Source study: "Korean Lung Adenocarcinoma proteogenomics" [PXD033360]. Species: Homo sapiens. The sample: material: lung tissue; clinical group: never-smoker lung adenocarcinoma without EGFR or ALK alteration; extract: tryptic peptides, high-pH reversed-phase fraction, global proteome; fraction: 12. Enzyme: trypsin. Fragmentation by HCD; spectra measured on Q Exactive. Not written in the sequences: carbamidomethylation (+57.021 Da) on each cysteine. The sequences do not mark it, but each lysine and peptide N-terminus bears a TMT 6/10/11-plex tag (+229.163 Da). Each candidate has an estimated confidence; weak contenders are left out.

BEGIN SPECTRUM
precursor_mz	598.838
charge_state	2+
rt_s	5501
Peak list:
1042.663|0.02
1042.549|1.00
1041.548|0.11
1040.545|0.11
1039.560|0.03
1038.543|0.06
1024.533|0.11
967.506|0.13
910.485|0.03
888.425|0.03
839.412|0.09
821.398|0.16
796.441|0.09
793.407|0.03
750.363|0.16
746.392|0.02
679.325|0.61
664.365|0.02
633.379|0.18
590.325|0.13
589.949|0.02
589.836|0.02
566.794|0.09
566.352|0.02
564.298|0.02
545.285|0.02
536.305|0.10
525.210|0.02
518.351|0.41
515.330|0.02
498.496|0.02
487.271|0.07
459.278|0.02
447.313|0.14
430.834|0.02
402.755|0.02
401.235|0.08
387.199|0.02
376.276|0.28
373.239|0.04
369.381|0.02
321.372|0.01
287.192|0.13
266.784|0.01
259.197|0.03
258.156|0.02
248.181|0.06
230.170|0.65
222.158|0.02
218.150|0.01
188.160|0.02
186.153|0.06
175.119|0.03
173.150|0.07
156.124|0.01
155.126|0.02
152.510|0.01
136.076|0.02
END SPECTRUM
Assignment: GNYDAAK (firm)
Mods: only the fixed ones; Formula: C47[13C]8H87N11[15N]2O16; Calculated monoisotopic mass: 1195.6603 Da; Matched intensity: 57%; Observed mass: 1195.661 Da; Residues whose order the peaks leave open: none
Annotation: Imm-Y = 136.076, whole tag = 230.170, a1 = 259.197, b1 = 287.192, a2 = 373.239, y1 = 376.276, b2 = 401.235, y2 = 447.313, y3 = 518.351, a3 = 536.305, b3 = 564.298, precursor-18^2 = 589.836, precursor-17^2 = 590.325, y4 = 633.379, b4 = 679.325, b5 = 750.363, a6 = 793.407, y5 = 796.441, b6 = 821.398, y6 = 910.485